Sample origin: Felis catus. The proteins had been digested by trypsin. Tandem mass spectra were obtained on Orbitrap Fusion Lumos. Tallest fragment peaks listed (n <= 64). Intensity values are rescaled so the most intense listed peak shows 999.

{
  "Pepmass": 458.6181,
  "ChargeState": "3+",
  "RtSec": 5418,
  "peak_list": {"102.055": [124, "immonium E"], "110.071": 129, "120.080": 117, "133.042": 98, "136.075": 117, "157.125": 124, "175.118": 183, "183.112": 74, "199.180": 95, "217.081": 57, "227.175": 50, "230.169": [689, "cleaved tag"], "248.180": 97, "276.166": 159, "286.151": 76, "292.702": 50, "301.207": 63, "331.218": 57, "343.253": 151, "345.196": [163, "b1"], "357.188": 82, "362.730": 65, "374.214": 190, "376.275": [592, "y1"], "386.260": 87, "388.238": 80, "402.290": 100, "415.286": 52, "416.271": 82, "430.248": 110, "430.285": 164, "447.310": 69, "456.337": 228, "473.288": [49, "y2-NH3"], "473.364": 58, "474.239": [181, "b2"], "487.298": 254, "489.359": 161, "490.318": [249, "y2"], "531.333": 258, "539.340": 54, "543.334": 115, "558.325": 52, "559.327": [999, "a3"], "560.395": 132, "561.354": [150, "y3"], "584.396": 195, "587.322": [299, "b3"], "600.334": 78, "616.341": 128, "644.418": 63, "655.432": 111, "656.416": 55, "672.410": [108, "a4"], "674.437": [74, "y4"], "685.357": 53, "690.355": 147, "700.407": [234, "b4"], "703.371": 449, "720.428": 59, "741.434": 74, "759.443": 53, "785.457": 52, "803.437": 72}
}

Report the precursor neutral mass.
Using (m/z − 1.00728) × 3, the mass is 1372.832 Da.

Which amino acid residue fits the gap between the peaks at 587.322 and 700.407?
The gap amounts to 113.085; the matching residue is leucine or isoleucine (L/I) at residue mass 113.084.

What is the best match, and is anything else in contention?
[+229.1629]-DEILLANK[+229.1629] (confidence 99%)